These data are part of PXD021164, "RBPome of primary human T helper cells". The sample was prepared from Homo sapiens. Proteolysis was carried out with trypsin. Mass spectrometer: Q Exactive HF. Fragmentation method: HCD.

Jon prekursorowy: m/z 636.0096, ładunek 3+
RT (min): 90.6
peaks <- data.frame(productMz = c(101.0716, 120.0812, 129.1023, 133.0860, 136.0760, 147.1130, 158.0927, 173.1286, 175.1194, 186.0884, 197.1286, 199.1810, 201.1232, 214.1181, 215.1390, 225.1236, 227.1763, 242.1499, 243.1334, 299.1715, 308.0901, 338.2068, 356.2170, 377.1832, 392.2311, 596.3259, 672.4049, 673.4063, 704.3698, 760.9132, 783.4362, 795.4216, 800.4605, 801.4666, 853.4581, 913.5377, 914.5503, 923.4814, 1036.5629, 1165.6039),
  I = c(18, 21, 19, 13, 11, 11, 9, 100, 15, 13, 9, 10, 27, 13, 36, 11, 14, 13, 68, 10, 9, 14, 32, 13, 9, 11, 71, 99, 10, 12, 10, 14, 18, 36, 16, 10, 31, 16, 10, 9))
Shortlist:
1) TVNALEIELQAQH[Carbamidomethyl]NLR - 0.70
Observed mass: 1905.007 Da
Explained peaks: 101.0716 is immonium Q, 158.0927 is y1-17, 173.1286 is a2, 175.1194 is y1, 201.1232 is b2, 299.1715 is internal NAL, 338.2068 is internal LEI-18, 356.2170 is internal LEI, 596.3259 is y4, 704.3698 is y11(2+), 760.9132 is y12(2+), 795.4216 is y6, 853.4581 is y14(2+), 923.4814 is y7, 1036.5629 is y8, 1165.6039 is y9